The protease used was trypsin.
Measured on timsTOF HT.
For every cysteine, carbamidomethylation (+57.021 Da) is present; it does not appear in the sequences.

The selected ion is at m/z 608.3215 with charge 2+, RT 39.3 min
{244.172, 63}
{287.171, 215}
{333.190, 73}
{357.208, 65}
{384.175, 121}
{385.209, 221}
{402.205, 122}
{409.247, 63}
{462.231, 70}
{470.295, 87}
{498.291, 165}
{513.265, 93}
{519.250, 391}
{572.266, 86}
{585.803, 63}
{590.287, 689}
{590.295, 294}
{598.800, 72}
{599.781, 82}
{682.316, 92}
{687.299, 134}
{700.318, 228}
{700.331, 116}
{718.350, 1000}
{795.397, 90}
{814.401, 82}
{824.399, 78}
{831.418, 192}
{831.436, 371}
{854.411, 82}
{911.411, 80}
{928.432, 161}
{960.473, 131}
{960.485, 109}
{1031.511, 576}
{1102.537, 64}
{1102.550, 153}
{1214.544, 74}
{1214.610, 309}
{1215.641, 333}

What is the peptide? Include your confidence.
1) LAAEIQAGESAR (confidence 0.99)

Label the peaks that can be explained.
718.35,y7
590.29,y6
1031.51,y10
519.25,y5
831.44,y8
1215.64,precursor
385.21,b4
498.29,b5
1102.55,y11
960.47,y9
700.33,y7-18
470.30,a5
814.40,y8-17
333.19,y3
462.23,y4

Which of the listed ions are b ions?
b4 and b5.

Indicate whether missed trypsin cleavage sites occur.
None were missed.

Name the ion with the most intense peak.
For m/z 718.350, the assignment is y7: the last 7 residues (QAGESAR), charge 1+.